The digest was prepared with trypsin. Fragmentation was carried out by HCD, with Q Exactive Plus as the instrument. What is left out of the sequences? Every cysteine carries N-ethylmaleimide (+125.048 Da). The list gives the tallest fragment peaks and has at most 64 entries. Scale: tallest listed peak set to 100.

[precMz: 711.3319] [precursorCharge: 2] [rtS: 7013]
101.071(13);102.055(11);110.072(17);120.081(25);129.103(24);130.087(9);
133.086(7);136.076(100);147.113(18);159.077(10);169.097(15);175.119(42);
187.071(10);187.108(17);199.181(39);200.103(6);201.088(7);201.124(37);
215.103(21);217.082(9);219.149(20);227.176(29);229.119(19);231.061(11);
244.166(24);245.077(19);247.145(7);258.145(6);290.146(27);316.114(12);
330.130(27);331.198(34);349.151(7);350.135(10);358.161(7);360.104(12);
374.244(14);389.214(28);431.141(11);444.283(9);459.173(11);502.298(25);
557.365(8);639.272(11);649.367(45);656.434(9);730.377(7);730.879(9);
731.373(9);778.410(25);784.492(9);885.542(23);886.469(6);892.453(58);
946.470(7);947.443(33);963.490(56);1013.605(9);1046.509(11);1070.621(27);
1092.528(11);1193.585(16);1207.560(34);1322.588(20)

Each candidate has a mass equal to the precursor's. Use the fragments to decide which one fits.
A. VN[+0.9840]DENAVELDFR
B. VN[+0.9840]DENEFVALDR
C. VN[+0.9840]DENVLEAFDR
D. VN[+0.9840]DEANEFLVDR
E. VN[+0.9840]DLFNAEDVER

VN[+0.9840]DEANEFLVDR, candidate D. Looking at matched b and y ions, we get 9 for A, 9 for B, 9 for C, 14 for D and 6 for E.

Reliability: confident, 99%
Peaks accounted for:
m/z 102.055: imm. E
m/z 120.081: imm. F
m/z 175.119: y(1)
m/z 187.108: a(2)
m/z 215.103: b(2)
m/z 290.146: y(2)
m/z 316.114: internal DEA
m/z 330.130: b(3)
m/z 360.104: internal N[+0.9840]DE
m/z 389.214: y(3)
m/z 431.141: internal N[+0.9840]DEA
m/z 459.173: b(4)
m/z 502.298: y(4)
m/z 649.367: y(5)
m/z 778.410: y(6)
m/z 892.453: y(7)
m/z 946.470: y(8)-NH3
m/z 963.490: y(8)
m/z 1092.528: y(9)
m/z 1207.560: y(10)
m/z 1322.588: y(11)